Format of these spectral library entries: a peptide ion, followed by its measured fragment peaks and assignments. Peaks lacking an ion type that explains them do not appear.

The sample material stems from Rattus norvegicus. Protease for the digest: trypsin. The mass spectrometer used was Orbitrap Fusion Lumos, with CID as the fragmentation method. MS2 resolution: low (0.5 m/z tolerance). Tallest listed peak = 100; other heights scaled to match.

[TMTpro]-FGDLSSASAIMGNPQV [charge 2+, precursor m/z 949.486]
1253.69[100] b10
1555.78[96] b13
343.27[72] y3
645.35[59] y6
1384.78[49] b11
1556.80[40] b13+i
1140.61[29] b9
1254.74[25] b10+i
916.51[25] y9
940.65[24] parent-H2O^2
758.40[23] y7
982.61[23] b7
1538.80[22] b13-NH3
1069.59[14] b8
1385.76[14] b11+i
824.50[13] b5
646.38[13] y6+i
514.40[13] y5
1441.74[11] b12
737.43[10] b4
829.45[10] y8
1074.50[8] y11
911.55[7] b6
1141.60[7] b9+i
457.37[6] y4
1161.59[6] y12
917.48[6] y9+i
759.37[6] y7+i
1539.75[5] b13-NH3+i
1070.56[5] b8+i
1446.68[5] y15
326.20[5] y3-NH3
P(correct): 0.99

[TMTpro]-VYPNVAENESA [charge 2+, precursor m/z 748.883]
740.11[100] parent-H2O^2
877.53[94] b5
1077.61[69] b7
1093.53[61] y10
567.38[60] b2
404.27[58] b1
948.58[57] b6
620.31[41] y6
930.42[41] y9
1094.56[24] y10+i
568.37[23] b2+i
1078.64[22] b7+i
878.53[20] b5+i
778.54[16] b4
1191.71[15] b8
949.56[14] b6+i
539.39[12] a2
420.20[11] y4
531.26[11] y5-H2O
621.28[9] y6+i
376.34[8] a1
603.22[7] y6-NH3
913.41[7] y9-NH3
1192.63[6] b8+i
P(correct): 0.99

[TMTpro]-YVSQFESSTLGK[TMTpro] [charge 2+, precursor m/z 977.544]
508.42[100] y2
468.35[81] b1
896.61[68] y6
567.41[63] b2
1058.59[51] b6
782.52[47] b4
929.53[40] b5
1387.80[39] y10
509.43[38] y2+i
1172.72[38] y8
1316.70[37] b9-NH3
621.52[35] y3
451.39[34] y1
1025.65[34] y7
722.56[33] y4
809.56[33] y5
568.39[31] b2+i
783.49[30] b4+i
469.35[30] b1+i
440.39[26] a1
654.46[24] b3
810.56[21] y5+i
1145.71[20] b7
1486.86[20] y11
723.50[19] y4+i
1215.63[16] b8-NH3
1232.65[16] b8
P(correct): 0.99

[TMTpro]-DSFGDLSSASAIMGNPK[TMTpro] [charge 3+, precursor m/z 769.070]
548.42[100] y2
728.66[73] b12^2
662.75[60] b11-H2O^2
719.48[39] y4
794.10[27] b13^2
822.60[17] b14^2
879.63[17] b15^2
549.37[16] y2+i
850.54[15] y5
583.96[14] b9-H2O^2
627.37[12] b10-H2O^2
939.51[11] b6
671.80[10] b11^2
720.45[8] y4+i
1184.59[8] b9
1026.58[7] b7
451.39[7] y1
593.01[6] b9^2
1342.64[6] b11
851.51[4] y5+i
963.56[4] y6
826.39[3] b5
1455.78[3] b12
654.43[3] b3
940.49[3] b6+i
1027.51[3] b7+i
833.50[3] y5-NH3
1271.60[2] b10
1343.64[2] b11+i
1185.65[2] b9+i
928.17[2] b16^2
P(correct): 0.99

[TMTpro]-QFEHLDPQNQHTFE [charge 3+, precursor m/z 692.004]
538.03[100] b6^2
423.95[27] b4^2
1000.48[26] y8
594.35[25] b12^3
1001.51[20] y8+i
771.64[13] b10^2
643.29[13] y5-H2O or b13^3
480.51[12] b5^2
709.41[11] b3
683.60[11] y11^2
840.29[10] b11^2
560.41[9] b11^3
686.18[8] parent-H2O^3
710.43[6] b3+i
1074.60[5] b6
580.44[5] b2
707.56[5] b9^2
890.70[5] b12^2
533.30[5] y4
1115.48[4] y9
1075.59[4] b6+i
P(correct): 0.99